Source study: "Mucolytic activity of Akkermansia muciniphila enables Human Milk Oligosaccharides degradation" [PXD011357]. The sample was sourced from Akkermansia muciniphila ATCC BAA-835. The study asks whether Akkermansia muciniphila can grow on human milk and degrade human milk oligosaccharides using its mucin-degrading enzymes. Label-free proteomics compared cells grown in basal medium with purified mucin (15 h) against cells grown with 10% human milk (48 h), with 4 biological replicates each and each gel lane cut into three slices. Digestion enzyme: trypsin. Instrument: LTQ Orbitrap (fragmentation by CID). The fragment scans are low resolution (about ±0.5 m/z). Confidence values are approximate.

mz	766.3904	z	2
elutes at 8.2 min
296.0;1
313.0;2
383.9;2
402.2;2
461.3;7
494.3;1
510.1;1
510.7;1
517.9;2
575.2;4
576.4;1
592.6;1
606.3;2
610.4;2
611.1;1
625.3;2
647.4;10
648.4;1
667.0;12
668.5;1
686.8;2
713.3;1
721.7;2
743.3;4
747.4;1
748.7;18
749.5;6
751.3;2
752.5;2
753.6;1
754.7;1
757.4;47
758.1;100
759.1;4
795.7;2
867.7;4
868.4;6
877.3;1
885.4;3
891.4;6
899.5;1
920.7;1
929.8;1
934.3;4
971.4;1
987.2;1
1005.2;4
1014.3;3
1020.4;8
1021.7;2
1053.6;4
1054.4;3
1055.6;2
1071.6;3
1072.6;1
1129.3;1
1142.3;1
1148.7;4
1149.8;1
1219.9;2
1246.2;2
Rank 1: QALAKEEDADSKAR 99%
Chemical formula: C62H106N20O25; Monoisotopic mass: 1530.7638 Da; Precursor mass error: +1.6 ppm; Explained intensity: 37%; Backbone bonds with an ion: 7 of 13; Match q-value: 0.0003; Protein match: Chaperone protein ClpB (clpB, B2UQD4); Measured neutral mass: 1530.766 Da; Order not shown by the fragments: Q1-A2, E7-D8, A9-D10, S11-R14
Interpreted peaks:
y_4	461.3
y_6	647.4
y_8	891.4
y_9	1020.4
y_10	1148.7
y_12++	667.0
b_3	313.0
b_8	885.4
b_10	1071.6
b_7-H2O	752.5
b_8-NH3	868.4
b_10-H2O	1053.6
p-H2O++	757.4
y_6 iso1	648.4
b_7-H2O iso1	753.6
b_10 iso1	1072.6
y_10 iso1	1149.8